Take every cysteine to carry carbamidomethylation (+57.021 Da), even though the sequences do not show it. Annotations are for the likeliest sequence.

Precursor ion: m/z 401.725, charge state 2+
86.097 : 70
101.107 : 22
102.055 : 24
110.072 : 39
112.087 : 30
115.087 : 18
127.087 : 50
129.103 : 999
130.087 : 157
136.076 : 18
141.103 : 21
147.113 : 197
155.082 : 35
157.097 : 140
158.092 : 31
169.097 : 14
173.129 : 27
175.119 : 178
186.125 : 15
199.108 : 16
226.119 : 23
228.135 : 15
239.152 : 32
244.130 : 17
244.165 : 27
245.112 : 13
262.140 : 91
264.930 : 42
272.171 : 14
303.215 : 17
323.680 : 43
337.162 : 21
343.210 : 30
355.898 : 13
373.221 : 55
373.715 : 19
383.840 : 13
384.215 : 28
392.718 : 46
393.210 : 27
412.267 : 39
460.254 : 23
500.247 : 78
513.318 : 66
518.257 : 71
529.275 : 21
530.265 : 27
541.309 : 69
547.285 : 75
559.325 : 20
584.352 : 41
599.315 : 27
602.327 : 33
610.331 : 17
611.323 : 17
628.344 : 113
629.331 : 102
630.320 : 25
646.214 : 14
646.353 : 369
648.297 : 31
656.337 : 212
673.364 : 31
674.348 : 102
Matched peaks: y1 at 147.113; y2 at 262.140; y4 at 547.285; y5 at 646.353; y5(2+) at 323.680; b2 at 157.097; b4 at 412.267; b5 at 541.309; b6 at 656.337; y1-NH3 at 130.087; y2-H2O at 244.130; y2-NH3 at 245.112; y4-H2O at 529.275; y5-H2O at 628.344; y5-NH3 at 629.331; a2 at 129.103; a5 at 513.318; precursor-H2O(2+) at 392.718; precursor-NH3(2+) at 393.210; internal VRED at 500.247; K immonium at 101.107; E immonium at 102.055; R-NH3 immonium at 112.087
Proposed peptides:
  GVVREDK - 99%
PTMs: none; Molecular formula: C33H59N11O12; Intensity explained: 68%; Bonds covered: 5 of 6

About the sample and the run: Sample source (organism): Bombyx mori. Experimental condition: material: whole animal; time: pupa, day 3 post-pupation; stage: pupa. Digested with trypsin. Fragment spectra were generated by HCD and measured on Orbitrap Exploris 480.